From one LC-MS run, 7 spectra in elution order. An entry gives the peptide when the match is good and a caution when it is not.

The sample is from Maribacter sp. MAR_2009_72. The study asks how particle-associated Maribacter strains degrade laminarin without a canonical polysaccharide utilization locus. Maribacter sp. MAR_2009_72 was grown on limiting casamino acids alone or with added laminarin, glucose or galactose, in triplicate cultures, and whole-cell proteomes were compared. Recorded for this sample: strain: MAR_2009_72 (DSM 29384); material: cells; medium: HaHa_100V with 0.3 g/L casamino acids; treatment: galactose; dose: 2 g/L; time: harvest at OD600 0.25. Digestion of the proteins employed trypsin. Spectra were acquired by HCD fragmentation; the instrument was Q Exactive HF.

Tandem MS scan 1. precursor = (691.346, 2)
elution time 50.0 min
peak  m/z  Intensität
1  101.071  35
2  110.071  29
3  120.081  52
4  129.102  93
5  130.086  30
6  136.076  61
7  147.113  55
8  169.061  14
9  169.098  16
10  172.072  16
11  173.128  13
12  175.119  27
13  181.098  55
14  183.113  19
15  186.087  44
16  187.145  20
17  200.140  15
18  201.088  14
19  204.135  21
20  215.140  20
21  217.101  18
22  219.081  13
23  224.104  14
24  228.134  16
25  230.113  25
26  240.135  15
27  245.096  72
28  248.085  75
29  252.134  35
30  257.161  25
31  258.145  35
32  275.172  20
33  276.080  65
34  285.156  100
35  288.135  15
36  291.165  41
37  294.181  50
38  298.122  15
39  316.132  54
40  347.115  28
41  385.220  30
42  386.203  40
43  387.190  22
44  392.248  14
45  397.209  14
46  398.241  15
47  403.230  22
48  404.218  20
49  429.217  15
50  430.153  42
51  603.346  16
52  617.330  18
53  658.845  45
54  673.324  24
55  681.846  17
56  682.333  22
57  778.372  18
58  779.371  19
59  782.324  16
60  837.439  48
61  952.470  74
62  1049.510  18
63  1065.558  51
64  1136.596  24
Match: M(+15.99)PALDFSSIQQK selected as M+1
Match probability: 99%
Close rivals: none close
Molecular formula: C60H97N15O20S | Backbone bonds with an ion: 8 of 11 | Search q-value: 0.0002
Ions assigned: [(147.11, "y(1) +K"), (275.17, "y(2) +Q"), (403.23, "y(3) +Q"), (603.35, "y(5) +SI"), (952.47, "y(8) +DFS"), (1065.56, "y(9) +L"), (1136.60, "y(10) +A"), (617.33, "y(11)^2 +P"), (245.10, "b(2) +M(+15.99)P"), (316.13, "b(3) +A"), (429.22, "b(4) +L"), (129.10, "y(1)-H2O"), (130.09, "y(1)-NH3"), (257.16, "y(2)-H2O"), (258.15, "y(2)-NH3"), (385.22, "y(3)-H2O"), (386.20, "y(3)-NH3"), (181.10, "b(2)-CH4SO"), (252.13, "b(3)-CH4SO"), (298.12, "b(3)-H2O"), (217.10, "a(2)"), (288.14, "a(3)"), (658.85, "precursor-CH4SO^2"), (681.85, "precursor-H2O^2"), (682.33, "precursor-NH3^2"), (397.21, "int(PALD)"), (101.07, "imm(Q)"), (120.08, "imm(F)")]

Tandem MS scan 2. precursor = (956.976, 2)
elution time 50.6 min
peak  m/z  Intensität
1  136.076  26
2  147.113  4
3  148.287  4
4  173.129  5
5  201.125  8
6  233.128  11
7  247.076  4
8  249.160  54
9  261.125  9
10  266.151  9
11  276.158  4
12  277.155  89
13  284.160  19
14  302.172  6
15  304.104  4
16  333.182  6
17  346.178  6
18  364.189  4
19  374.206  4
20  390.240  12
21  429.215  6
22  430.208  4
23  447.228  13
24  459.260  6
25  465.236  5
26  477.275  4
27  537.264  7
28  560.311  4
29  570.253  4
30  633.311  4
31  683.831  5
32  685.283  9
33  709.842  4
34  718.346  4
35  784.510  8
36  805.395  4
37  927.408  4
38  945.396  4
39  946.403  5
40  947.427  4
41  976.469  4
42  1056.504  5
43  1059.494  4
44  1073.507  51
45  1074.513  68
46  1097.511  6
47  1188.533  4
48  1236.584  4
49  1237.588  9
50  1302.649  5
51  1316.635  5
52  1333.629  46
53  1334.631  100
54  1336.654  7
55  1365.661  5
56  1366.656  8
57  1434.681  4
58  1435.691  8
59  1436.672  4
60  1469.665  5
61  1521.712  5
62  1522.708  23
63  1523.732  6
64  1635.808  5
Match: IYISTPYPGNTAEDIEK selected as M+2
Match probability: 99%
Close rivals: none close
Molecular formula: C86H131N19O30 | Backbone bonds with an ion: 12 of 16 | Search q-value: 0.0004
Ions assigned: [(147.11, "y(1) +K"), (276.16, "y(2) +E"), (633.31, "y(5) +EDI"), (805.40, "y(7) +TA"), (976.47, "y(9) +GN"), (1073.51, "y(10) +P"), (537.26, "y(10)^2"), (1236.58, "y(11) +Y"), (1333.63, "y(12) +P"), (1434.68, "y(13) +T"), (1521.71, "y(14) +S"), (277.16, "b(2) +IY"), (390.24, "b(3) +I"), (477.28, "b(4) +S"), (1522.71, "b(14)"), (1635.81, "b(15) +I"), (1056.50, "y(10)-NH3"), (459.26, "b(4)-H2O"), (560.31, "b(5)-H2O"), (249.16, "a(2)"), (173.13, "int(IS-CO)"), (201.13, "int(IS)"), (233.13, "int(PY-CO)"), (261.13, "int(PY)"), (284.16, "int(IST-H2O)"), (302.17, "int(IST)"), (346.18, "int(YIS-H2O)"), (364.19, "int(YIS)"), (465.24, "int(YIST)"), (570.25, "int(PGNTAE)"), (136.08, "imm(Y)"), (1074.51, "y(10) 13C"), (1237.59, "y(11) 13C"), (1334.63, "y(12) 13C"), (1435.69, "y(13) 13C")]

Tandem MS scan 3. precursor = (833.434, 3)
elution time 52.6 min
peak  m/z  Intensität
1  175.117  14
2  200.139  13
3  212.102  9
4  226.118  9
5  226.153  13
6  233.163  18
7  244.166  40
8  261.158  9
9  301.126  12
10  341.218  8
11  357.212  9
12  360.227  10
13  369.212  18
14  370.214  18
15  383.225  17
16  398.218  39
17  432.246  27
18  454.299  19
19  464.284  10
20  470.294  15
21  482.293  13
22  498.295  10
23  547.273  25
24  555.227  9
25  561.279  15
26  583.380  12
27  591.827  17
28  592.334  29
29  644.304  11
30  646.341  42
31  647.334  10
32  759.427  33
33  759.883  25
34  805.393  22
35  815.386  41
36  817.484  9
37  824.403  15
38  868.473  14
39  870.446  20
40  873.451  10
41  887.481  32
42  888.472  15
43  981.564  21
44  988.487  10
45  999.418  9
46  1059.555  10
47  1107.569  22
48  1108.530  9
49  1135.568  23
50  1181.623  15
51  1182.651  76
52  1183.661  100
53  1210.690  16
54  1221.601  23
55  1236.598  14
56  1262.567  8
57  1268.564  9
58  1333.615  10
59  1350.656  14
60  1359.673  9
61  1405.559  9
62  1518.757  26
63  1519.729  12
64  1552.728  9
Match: IKDILYAQTTENGYQLVDSTPK selected as M+1
Match probability: 98%
Close rivals: none close
Molecular formula: C111H177N27O38 | Backbone bonds with an ion: 13 of 21 | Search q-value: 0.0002
Ions assigned: [(244.17, "y(2) +PK"), (432.25, "y(4) +ST"), (547.27, "y(5) +D"), (646.34, "y(6) +V"), (759.43, "y(7) +L"), (887.48, "y(8) +Q"), (1107.57, "y(10) +GY"), (1221.60, "y(11) +N"), (1350.66, "y(12) +E"), (357.21, "b(3) +IKD"), (470.29, "b(4) +I"), (583.38, "b(5) +L"), (817.48, "b(7) +YA"), (226.15, "y(2)-H2O"), (870.45, "y(8)-NH3"), (1333.62, "y(12)-NH3"), (341.22, "int(QLV)")]

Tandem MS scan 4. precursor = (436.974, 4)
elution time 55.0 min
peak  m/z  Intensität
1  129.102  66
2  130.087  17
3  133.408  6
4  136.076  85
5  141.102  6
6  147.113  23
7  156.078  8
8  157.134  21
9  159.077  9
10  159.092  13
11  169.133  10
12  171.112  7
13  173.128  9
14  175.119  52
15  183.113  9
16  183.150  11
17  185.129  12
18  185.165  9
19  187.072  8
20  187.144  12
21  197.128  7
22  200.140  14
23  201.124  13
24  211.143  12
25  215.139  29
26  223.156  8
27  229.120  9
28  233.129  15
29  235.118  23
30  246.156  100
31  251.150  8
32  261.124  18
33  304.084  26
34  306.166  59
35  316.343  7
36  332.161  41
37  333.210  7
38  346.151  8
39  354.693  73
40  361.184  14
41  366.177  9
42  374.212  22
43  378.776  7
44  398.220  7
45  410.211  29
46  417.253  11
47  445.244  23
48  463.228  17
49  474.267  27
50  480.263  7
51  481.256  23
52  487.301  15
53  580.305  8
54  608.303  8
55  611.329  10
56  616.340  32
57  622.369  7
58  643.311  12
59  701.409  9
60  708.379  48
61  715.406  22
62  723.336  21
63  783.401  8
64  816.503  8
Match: LPYAYDALEPHIDAR selected as M+1
Match probability: 99%
Close rivals: none close
Molecular formula: C80H118N20O24 | Backbone bonds with an ion: 10 of 14 | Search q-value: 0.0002
Ions assigned: [(175.12, "y(1) +R"), (246.16, "y(2) +A"), (361.18, "y(3) +D"), (474.27, "y(4) +I"), (611.33, "y(5) +H"), (306.17, "y(5)^2"), (708.38, "y(6) +P"), (354.69, "y(6)^2"), (211.14, "b(2) +LP"), (445.24, "b(4) +YA"), (608.30, "b(5) +Y"), (723.34, "b(6) +D"), (410.21, "y(7)-H2O^2"), (183.15, "a(2)"), (417.25, "a(4)"), (157.13, "int(AL-CO)"), (159.08, "int(DA-CO)"), (185.13, "int(AL)"), (187.07, "int(DA)"), (201.12, "int(ID-CO)"), (223.16, "int(HI-CO)"), (229.12, "int(ID)"), (233.13, "int(PY-CO)"), (235.12, "int(PH)"), (251.15, "int(HI)"), (261.12, "int(PY)"), (332.16, "int(PYA)"), (366.18, "int(HID)"), (463.23, "int(PHID)"), (136.08, "imm(Y)")]

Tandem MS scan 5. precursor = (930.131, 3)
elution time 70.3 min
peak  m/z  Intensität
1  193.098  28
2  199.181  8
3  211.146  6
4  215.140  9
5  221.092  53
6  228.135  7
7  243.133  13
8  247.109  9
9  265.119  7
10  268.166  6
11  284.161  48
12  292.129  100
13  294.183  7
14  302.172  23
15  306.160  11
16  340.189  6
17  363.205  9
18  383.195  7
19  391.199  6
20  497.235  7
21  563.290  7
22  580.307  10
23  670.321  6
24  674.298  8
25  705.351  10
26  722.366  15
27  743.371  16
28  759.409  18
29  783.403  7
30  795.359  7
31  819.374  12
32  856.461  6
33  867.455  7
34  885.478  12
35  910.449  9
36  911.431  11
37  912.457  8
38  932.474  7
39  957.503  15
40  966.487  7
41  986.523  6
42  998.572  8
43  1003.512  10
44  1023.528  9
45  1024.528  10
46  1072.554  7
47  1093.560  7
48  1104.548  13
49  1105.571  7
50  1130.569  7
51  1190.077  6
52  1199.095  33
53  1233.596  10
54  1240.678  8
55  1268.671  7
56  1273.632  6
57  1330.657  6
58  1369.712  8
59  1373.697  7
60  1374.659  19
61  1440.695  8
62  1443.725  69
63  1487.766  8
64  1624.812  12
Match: YFEPTHGGHSYAIELVEQIQNLNK selected as M+1
Match probability: 50%
Close rivals: none close
Ions assigned: [(986.52, "y(8)"), (783.40, "y(21)^3"), (674.30, "b(12)^2"), (795.36, "b(14)^2 +IE")]

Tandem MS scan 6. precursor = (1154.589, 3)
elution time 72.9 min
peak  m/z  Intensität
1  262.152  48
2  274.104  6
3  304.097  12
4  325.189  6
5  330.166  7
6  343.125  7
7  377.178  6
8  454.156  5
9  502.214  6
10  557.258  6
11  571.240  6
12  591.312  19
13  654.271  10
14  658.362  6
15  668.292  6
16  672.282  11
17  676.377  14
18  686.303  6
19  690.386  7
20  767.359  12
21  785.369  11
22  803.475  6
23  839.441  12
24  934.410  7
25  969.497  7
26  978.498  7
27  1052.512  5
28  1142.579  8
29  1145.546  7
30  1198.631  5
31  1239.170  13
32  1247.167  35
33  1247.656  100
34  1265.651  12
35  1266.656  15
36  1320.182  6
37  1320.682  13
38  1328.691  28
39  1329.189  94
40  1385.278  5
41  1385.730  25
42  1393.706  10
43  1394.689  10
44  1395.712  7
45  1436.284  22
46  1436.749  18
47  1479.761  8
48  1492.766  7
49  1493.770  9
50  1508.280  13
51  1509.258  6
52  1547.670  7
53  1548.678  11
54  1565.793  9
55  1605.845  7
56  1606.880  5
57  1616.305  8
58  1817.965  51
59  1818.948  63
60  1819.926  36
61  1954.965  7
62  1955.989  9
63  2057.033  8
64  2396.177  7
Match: VETDGSTIYPLNITHPDIVQ(+0.98)GNYQLVTLDSR selected as M+2
Match probability: 75%
Close rivals: VETDGSTIYPLNITHPDIVQGN(+0.98)YQLVTLDSR selected as M+2 (5%)
Ions assigned for the leading candidate: [(262.15, "y(2) +SR"), (377.18, "y(3) +D"), (591.31, "y(5) +TL"), (690.39, "y(6) +V"), (803.48, "y(7) +L"), (1265.65, "y(11)"), (1394.69, "y(12) +Q(+0.98)"), (1493.77, "y(13) +V"), (1818.95, "y(16) +PDI"), (1955.99, "y(17) +H"), (978.50, "y(17)^2"), (2057.03, "y(18) +T"), (1142.58, "y(20)^2 +NI"), (1247.66, "y(22)^2 +PL"), (1329.19, "y(23)^2 +Y"), (1385.73, "y(24)^2 +I"), (1479.76, "y(26)^2 +ST"), (1508.28, "y(27)^2 +G"), (1565.79, "y(28)^2 +D"), (1616.31, "y(29)^2 +T"), (330.17, "b(3) +VET"), (502.21, "b(5) +DG"), (969.50, "y(17)-H2O^2"), (1320.18, "y(23)-H2O^2"), (1320.68, "y(23)-NH3^2"), (571.24, "b(6)-H2O"), (672.28, "b(7)-H2O"), (785.37, "b(8)-H2O"), (274.10, "int(TDG)"), (325.19, "int(PLN)"), (676.38, "int(PLNITH)"), (1266.66, "y(11) 13C")]

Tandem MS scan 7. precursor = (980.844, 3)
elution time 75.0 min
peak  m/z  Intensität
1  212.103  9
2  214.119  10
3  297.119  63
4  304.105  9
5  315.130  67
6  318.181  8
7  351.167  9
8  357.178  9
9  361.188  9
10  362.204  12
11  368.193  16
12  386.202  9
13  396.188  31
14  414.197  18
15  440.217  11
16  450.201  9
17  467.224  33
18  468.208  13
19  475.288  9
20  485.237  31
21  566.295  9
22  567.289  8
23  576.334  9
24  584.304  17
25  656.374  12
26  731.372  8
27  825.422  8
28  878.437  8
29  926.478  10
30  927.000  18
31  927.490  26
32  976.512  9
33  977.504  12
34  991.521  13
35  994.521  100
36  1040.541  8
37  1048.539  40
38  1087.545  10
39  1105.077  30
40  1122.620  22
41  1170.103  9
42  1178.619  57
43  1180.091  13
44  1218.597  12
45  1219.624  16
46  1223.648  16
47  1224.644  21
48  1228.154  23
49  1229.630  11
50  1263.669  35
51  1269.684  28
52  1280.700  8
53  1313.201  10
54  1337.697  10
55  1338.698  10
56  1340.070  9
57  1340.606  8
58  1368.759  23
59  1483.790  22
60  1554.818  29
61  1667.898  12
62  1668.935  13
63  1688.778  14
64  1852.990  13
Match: EGQVAVFINEGQLADVFKPGTYTLNTK selected as M+1
Match probability: 99%
Close rivals: none close
Molecular formula: C133H207N33O42 | Backbone bonds with an ion: 18 of 26 | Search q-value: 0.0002
Ions assigned: [(362.20, "y(3) +NTK"), (475.29, "y(4) +L"), (576.33, "y(5) +T"), (994.52, "y(9)"), (1122.62, "y(10) +K"), (1269.68, "y(11) +F"), (1368.76, "y(12) +V"), (1483.79, "y(13) +D"), (1554.82, "y(14) +A"), (1667.90, "y(15) +L"), (1852.99, "y(17) +GQ"), (927.00, "y(17)^2"), (991.52, "y(18)^2 +E"), (1048.54, "y(19)^2 +N"), (1105.08, "y(20)^2 +I"), (1178.62, "y(21)^2 +F"), (1228.15, "y(22)^2 +V"), (1263.67, "y(23)^2 +A"), (1313.20, "y(24)^2 +V"), (315.13, "b(3) +EGQ"), (414.20, "b(4) +V"), (485.24, "b(5) +A"), (584.30, "b(6) +V"), (731.37, "b(7) +F"), (1087.55, "b(10) +INE"), (976.51, "y(9)-H2O"), (977.50, "y(9)-NH3"), (1170.10, "y(21)-NH3^2"), (1219.62, "y(22)-NH3^2"), (297.12, "b(3)-H2O"), (396.19, "b(4)-H2O"), (467.22, "b(5)-H2O"), (468.21, "b(5)-NH3"), (566.30, "b(6)-H2O"), (1337.70, "b(25)-H2O^2"), (386.20, "a(4)"), (318.18, "int(AVF)"), (357.18, "int(INE)")]